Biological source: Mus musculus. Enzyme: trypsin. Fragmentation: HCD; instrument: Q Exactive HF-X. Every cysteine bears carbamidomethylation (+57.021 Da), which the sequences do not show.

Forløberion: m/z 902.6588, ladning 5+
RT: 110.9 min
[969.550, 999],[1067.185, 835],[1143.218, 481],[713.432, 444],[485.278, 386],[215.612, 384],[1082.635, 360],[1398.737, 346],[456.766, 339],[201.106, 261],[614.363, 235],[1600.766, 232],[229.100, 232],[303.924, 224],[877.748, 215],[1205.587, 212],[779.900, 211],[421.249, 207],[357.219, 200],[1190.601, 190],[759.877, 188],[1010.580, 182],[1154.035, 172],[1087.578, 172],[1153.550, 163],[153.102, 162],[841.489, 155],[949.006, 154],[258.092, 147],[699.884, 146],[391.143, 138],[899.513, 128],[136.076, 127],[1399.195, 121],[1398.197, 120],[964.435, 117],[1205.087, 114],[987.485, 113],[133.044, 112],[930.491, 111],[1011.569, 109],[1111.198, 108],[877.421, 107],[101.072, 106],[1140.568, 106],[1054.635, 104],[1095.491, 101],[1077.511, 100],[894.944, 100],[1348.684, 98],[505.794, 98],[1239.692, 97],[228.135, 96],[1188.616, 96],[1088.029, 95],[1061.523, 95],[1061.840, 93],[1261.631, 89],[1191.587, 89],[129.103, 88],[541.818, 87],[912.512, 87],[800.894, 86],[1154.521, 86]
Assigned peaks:
  1010.58 y9
  505.79 y9²⁺
  949.01 y16²⁺
  1088.03 y18²⁺ +YD
  1205.09 y20²⁺ +SF
  1261.63 y21²⁺ +L
  1398.20 y24²⁺ +TTA
  1067.19 y27³⁺ +PCF
  1143.22 y29³⁺ +PM
  614.36 b6
  713.43 b7 +V
  357.22 b7²⁺
  841.49 b8 +Q
  421.25 b8²⁺
  912.51 b9 +A
  456.77 b9²⁺
  969.55 b10 +G
  485.28 b10²⁺
  1082.64 b11 +I
  541.82 b11²⁺
  1054.64 a11
  201.11 PM-CO internal
  228.14 VQ internal
  229.10 PM internal
  258.09 PC internal
  101.07 imm. Q
  133.04 imm. C(cam)
  136.08 imm. Y
  1205.59 y20²⁺ isotope
Sequences that fit:
- RVISTGVQAGIPMPCFTTALSFYDGYRHEMLPANLIQAQR | 0.90
Mods: only the fixed ones
Molecular formula: C200H314N56O57S3
Explained intensity: 58%
Backbone bonds with an ion: 13 of 39